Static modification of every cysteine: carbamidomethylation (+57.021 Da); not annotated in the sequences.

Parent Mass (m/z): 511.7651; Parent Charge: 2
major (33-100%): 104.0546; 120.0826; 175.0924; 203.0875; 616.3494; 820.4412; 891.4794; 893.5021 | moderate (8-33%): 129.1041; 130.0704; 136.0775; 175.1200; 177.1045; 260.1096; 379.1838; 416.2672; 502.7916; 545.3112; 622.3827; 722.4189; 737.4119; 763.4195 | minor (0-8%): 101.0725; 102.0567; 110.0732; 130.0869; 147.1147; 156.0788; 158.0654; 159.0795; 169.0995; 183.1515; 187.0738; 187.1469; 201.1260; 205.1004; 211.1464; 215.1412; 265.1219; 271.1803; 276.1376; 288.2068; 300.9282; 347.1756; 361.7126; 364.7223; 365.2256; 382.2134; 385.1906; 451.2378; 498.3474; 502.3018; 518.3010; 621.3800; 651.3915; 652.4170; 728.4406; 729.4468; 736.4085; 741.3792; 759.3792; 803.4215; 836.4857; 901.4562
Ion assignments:
y1 +R 175.1200
y2 +L 288.2068
y3 +Q 416.2672
y4 +E 545.3112
y5 +A 616.3494
y6 +F 763.4195
y6^2 382.2134
y7 +G 820.4412
y8 +A 891.4794
b2 +MA 203.0875
b3 +G 260.1096
y2-17 271.1803
y7-17 803.4215
a2 175.0924
internal GF-28 177.1045
internal GF 205.1004
internal AGF 276.1376
internal AGFA 347.1756
Q immonium 101.0725
E immonium 102.0567
M immonium 104.0546
F immonium 120.0826
Putative peptide: MAGFAEQLR
Certainty: 0.99
PTMs: none
Formula: C44H71N13O13S
Calculated mass: 1021.5015 Da
Precursor error: +13.8 ppm
Protein: Glutamate-1-semialdehyde 2,1-aminomutase (hemL, A0AAW9JTK6)
Position in protein: 328-336
Species: Carnobacterium maltaromaticum
Measured neutral mass: 1021.516 Da

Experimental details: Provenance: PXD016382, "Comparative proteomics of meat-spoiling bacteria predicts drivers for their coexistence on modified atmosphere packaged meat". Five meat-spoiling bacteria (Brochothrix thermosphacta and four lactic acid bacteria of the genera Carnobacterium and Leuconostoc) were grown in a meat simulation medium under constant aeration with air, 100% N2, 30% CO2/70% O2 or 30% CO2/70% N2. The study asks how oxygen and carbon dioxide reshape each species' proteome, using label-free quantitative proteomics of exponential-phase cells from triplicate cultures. The sample: material: bacterial cells; medium: meat simulation medium; time: exponential growth phase. The proteins were cleaved with trypsin. Instrument: Q Exactive HF-X; fragmentation: HCD.